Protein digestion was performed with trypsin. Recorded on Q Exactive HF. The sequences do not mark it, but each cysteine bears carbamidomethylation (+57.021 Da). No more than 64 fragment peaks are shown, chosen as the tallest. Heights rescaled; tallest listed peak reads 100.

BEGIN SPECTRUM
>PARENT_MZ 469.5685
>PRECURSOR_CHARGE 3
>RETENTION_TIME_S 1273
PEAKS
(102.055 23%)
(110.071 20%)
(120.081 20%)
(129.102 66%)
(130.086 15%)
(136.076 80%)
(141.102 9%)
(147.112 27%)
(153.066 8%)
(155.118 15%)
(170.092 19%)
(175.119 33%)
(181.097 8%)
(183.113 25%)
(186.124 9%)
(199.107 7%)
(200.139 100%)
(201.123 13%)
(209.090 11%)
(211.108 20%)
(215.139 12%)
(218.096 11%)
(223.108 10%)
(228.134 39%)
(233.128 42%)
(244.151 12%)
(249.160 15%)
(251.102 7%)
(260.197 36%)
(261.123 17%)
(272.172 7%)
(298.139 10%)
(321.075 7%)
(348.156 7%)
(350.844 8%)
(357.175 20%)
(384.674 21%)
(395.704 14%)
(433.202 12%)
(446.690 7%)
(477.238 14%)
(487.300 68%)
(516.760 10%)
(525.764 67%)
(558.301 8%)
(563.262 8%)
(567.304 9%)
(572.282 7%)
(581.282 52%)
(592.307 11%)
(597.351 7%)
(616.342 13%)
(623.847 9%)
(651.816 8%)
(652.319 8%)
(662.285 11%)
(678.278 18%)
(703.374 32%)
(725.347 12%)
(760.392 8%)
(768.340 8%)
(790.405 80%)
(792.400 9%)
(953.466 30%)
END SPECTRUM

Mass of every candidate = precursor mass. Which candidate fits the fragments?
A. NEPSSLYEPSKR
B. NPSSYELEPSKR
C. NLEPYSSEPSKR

NLEPYSSEPSKR, option C. Matched b and y ion counts: 4 for A, 5 for B and 12 for C.

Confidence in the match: confident
Peak assignments:
| m/z | ion |
|---|---|
| 175.119 | y1 |
| 487.300 | y4 |
| 244.151 | y4²⁺ |
| 616.342 | y5 |
| 703.374 | y6 |
| 790.405 | y7 |
| 395.704 | y7²⁺ |
| 953.466 | y8 |
| 477.238 | y8²⁺ |
| 525.764 | y9²⁺ |
| 350.844 | y9³⁺ |
| 228.134 | b2 |
| 357.175 | b3 |
| 516.760 | y9-H2O²⁺ |
| 581.282 | y10-H2O²⁺ |
| 211.108 | b2-NH3 |
| 200.139 | a2 |
| 223.108 | int. YS-CO |
| 233.128 | int. PY-CO |
| 251.102 | int. YS |
| 261.123 | int. PY |
| 348.156 | int. PYS |
| 102.055 | immonium E |
| 136.076 | immonium Y |